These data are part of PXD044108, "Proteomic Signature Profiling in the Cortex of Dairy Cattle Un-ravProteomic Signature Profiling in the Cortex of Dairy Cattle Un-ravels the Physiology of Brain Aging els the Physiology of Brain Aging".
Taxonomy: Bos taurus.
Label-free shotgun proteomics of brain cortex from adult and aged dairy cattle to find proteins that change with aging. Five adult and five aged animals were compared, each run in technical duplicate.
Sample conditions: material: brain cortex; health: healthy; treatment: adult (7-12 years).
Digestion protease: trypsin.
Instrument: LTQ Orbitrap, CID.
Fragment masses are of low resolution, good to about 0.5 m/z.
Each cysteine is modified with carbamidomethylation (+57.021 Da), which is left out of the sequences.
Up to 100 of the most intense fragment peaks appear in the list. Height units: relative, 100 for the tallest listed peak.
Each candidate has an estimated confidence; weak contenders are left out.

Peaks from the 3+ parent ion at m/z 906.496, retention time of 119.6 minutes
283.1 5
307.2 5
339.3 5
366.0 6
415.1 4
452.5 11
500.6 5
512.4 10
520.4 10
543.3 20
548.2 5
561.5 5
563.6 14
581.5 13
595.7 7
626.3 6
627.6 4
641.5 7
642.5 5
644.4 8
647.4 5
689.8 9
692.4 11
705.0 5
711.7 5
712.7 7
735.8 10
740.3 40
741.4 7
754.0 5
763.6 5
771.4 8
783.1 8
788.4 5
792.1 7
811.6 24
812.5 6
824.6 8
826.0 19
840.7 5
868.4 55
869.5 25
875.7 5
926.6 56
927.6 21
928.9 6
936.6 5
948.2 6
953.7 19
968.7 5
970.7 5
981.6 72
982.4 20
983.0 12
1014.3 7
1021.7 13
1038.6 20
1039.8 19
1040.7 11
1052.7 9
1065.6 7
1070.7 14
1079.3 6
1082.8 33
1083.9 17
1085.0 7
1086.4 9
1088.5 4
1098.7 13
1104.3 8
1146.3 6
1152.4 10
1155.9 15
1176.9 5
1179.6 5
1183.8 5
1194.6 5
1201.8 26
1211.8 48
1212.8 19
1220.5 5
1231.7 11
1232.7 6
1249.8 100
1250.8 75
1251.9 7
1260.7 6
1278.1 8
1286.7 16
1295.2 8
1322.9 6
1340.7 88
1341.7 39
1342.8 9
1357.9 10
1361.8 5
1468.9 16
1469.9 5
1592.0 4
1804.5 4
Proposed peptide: [+42.0106]-AELREVQITEEKPLLPGQTPEVAK (confident)
Calculated mass: 2716.4647 Da; Explained intensity: 54%; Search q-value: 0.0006; Protein match: Protein NDRG2 (NDRG2, Q3ZBA8); Position in protein: 2-25; Order not shown by the fragments: A1-E2, L3-R4, P13-L14, P16-Q18, P20-K24
Peak annotations:
m/z 1249.8: y12
m/z 1340.7: b11
m/z 981.6: b8
m/z 926.6: y9
m/z 868.4: b7
m/z 1211.8: b10
m/z 740.3: b6
m/z 1341.7: b11 isotope
m/z 1082.8: b9
m/z 869.5: b7 isotope
m/z 811.6: y8-H2O
m/z 927.6: y9 isotope
m/z 543.3: y5
m/z 826.0: y22³⁺
m/z 1212.8: b10 isotope
m/z 1083.9: b9 isotope
m/z 1468.9: b12
m/z 1021.7: y10-H2O
m/z 692.4: b18³⁺
m/z 520.4: y10²⁺
m/z 512.4: b4
m/z 689.8: y13²⁺
m/z 644.4: y6
m/z 741.4: b6 isotope
m/z 641.5: b5
m/z 1065.6: b9-NH3
m/z 754.0: y14²⁺
m/z 1469.9: b12 isotope